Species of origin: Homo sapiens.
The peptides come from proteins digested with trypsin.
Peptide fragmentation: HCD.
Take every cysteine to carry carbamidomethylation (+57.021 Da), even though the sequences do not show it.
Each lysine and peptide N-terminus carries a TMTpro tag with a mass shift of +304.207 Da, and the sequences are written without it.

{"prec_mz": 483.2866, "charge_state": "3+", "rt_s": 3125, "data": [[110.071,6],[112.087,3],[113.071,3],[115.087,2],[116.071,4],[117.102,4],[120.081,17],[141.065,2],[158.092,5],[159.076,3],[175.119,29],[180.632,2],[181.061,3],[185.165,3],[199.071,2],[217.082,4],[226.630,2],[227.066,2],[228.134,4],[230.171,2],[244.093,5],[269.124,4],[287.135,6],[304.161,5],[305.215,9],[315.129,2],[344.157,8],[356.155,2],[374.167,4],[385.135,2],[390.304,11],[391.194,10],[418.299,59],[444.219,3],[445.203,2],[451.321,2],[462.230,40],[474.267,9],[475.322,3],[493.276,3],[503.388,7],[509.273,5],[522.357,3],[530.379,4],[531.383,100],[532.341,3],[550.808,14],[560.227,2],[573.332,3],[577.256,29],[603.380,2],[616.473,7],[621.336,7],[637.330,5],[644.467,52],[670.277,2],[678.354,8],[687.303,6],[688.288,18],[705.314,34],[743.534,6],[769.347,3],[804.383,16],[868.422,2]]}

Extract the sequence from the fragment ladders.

Precursor neutral mass is 1446.838 Da (m/z 483.2866, charge state 3+).

The y ions, taken from the C-terminus, build up from water plus a proton (19.018):
y1 175.119: +156.101 = R
y2 304.161: +129.042 = E
y3 391.194: +87.033 = S
y4 462.230: +71.036 = A
y5 577.256: +115.026 = D
y6 705.314: +128.058 = Q
y7 804.383: +99.069 = V
What remains between the final y ion and the whole peptide (MH+)? 643.46 = a gap that this step does not resolve

b series, N-terminal end first, starting from the mass of a proton (1.007):
b1 418.299: +417.292 = L/I with the terminal +304.21
b2 531.383: +113.084 = L/I
b3 644.467: +113.084 = L/I
b4 743.534: +99.067 = V

Match = LLIVQDASER, mass (calc.) = 1446.837 Da. Note that the steps do not separate L from I.

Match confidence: confident
Identified fragments: 175.12 = y1 +R, 304.16 = y2 +E, 391.19 = y3 +S, 462.23 = y4 +A, 577.26 = y5 +D, 705.31 = y6 +Q, 804.38 = y7 +V, 418.30 = b1 +L, 531.38 = b2 +L, 644.47 = b3 +I, 743.53 = b4 +V, 158.09 = y1-NH3, 287.14 = y2-NH3, 374.17 = y3-NH3, 444.22 = y4-H2O, 445.20 = y4-NH3, 560.23 = y5-NH3, 687.30 = y6-H2O, 688.29 = y6-NH3, 344.16 = y6-H2O^2+, 390.30 = a1, 503.39 = a2, 616.47 = a3, 141.07 = int. AS-H2O, 159.08 = int. AS, 199.07 = int. SE-H2O, 217.08 = int. SE, 228.13 = int. VQ, 244.09 = int. QD, 315.13 = int. QDA, 112.09 = immonium R-NH3, 305.22 = intact tag